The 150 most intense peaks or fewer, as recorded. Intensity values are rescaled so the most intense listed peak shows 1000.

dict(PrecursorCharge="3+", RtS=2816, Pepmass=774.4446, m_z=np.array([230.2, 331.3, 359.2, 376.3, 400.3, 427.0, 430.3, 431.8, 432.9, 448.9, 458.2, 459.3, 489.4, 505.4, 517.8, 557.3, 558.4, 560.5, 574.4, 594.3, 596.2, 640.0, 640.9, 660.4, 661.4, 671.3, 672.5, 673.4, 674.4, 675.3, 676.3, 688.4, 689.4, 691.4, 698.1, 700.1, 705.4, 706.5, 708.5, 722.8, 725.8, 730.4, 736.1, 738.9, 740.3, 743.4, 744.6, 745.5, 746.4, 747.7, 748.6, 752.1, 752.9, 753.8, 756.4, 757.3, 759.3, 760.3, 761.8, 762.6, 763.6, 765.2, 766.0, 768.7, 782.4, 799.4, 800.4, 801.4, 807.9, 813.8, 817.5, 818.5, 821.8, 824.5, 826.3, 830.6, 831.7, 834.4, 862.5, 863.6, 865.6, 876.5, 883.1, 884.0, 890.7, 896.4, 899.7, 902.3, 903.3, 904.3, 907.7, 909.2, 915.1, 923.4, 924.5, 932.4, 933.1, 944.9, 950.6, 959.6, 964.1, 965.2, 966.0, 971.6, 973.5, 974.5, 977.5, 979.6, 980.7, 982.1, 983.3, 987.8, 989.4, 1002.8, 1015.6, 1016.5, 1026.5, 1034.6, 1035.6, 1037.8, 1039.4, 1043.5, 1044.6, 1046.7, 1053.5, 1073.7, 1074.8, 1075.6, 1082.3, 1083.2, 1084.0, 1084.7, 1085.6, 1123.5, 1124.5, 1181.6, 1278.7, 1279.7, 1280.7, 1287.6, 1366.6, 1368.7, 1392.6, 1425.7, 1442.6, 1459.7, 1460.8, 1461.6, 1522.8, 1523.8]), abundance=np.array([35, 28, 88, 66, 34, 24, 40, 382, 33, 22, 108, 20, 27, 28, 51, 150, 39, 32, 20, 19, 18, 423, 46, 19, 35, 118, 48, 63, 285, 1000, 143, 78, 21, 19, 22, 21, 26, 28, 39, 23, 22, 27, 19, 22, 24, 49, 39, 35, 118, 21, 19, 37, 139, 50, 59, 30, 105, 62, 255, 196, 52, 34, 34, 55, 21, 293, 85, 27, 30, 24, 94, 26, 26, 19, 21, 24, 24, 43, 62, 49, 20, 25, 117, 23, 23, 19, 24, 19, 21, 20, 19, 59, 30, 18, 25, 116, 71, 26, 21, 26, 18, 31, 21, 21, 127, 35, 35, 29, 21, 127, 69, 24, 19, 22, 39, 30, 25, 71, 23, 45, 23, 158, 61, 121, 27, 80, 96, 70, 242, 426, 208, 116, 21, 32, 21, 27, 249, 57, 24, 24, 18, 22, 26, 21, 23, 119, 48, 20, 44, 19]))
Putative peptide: (tmt)-EVVNQPFPFGDK(tmt)EK(tmt)
Confidence: 99%
Modified residues: a TMT 6/10/11-plex tag on the N-terminus, a TMT 6/10/11-plex tag on K12 and a TMT 6/10/11-plex tag on K14
Intensity explained: 36%
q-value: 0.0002
Protein: Inositol 1,4,5-trisphosphate-gated calcium channel ITPR2 (Itpr2, Q9Z329)
Residues: 844-857
Organism: Mus musculus
Residues whose order the peaks leave open: K12-E13
Fragment annotation: [(376.3, "y_1"), (862.5, "y_3"), (431.8, "y_3^2+"), (977.5, "y_4"), (1034.6, "y_5"), (1181.6, "y_6"), (1278.7, "y_7"), (640.0, "y_7^2+"), (1425.7, "y_8"), (1522.8, "y_9"), (761.8, "y_9^2+"), (883.1, "y_11^2+"), (932.4, "y_12^2+"), (982.1, "y_13^2+"), (359.2, "b_1"), (458.2, "b_2"), (557.3, "b_3"), (671.3, "b_4"), (799.4, "b_5"), (1043.5, "b_7"), (1287.6, "b_9"), (1459.7, "b_11"), (752.9, "y_9-H2O^2+"), (782.4, "b_5-NH3"), (459.3, "b_2 iso1"), (558.4, "b_3 iso1"), (672.5, "b_4 iso1"), (800.4, "b_5 iso1"), (1035.6, "y_5 iso1"), (1044.6, "b_7 iso1"), (1279.7, "y_7 iso1"), (1460.8, "b_11 iso1"), (1523.8, "y_9 iso1")]

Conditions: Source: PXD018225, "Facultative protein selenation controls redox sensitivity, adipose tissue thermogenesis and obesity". Sample: Mus musculus. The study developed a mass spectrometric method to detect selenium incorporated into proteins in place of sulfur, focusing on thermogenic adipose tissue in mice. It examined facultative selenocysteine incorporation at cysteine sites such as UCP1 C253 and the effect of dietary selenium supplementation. The proteins underwent trypsin digestion. Fragmentation was carried out by CID, with LTQ Orbitrap Velos as the instrument. Fragments were measured at unit resolution, so match them within 0.5 m/z.